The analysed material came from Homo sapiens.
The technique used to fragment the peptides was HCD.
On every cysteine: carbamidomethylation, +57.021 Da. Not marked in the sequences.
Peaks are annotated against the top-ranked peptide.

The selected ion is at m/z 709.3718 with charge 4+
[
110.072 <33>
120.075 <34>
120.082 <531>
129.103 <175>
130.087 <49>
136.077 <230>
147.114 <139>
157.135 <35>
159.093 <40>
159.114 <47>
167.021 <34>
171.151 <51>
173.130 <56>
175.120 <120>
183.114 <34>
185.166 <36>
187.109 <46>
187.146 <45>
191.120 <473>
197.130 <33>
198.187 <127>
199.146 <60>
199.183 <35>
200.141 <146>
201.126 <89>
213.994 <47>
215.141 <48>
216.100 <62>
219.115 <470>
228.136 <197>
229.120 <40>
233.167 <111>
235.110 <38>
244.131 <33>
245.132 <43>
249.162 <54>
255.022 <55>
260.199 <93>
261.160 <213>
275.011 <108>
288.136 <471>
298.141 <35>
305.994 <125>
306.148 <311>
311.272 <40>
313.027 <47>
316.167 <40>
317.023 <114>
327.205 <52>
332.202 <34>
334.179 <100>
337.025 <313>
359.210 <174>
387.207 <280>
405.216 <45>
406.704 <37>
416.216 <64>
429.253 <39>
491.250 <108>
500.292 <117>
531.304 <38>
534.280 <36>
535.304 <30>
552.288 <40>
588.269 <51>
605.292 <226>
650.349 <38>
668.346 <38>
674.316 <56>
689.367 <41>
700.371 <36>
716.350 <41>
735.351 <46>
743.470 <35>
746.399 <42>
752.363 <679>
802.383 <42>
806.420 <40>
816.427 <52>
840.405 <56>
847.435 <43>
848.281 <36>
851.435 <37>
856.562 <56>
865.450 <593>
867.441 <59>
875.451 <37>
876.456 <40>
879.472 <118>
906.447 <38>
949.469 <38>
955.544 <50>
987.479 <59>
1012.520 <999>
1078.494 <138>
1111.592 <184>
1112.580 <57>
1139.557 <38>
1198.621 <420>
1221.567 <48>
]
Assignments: y6 = 752.363, y7 = 865.450, imm. F = 120.082, AF-CO internal = 191.120, AFS-H2O internal = 288.136, AF internal = 219.115, y10 = 1198.621, AFS internal = 306.148, y5 = 605.292, y2 = 261.160, b2 = 228.136, y9 = 1111.592, y1-H2O = 129.103, a2 = 200.141, y1 = 147.114, y4 = 491.250, FSV internal = 334.179, N[+0.9840]I-CO internal = 201.126, NT internal = 216.100, y5-NH3 = 588.269, y1-NH3 = 130.087, SV-CO internal = 159.114, SV internal = 187.109, AFSV internal = 405.216, y7-H2O = 847.435, FSV-H2O internal = 316.167, N[+0.9840]I internal = 229.120, FS internal = 235.110, y2-NH3 = 244.131, imm. H = 110.072
Matches:
  LNEN[+0.9840]IEKGLLHRAFSVFLFNTENK	50%
  LNENIEKGLLHRAFSVFLFNTENK selected as M+1	25%
  LN[+0.9840]ENIEKGLLHRAFSVFLFNTENK	15%
Neutral mass: 2833.458 Da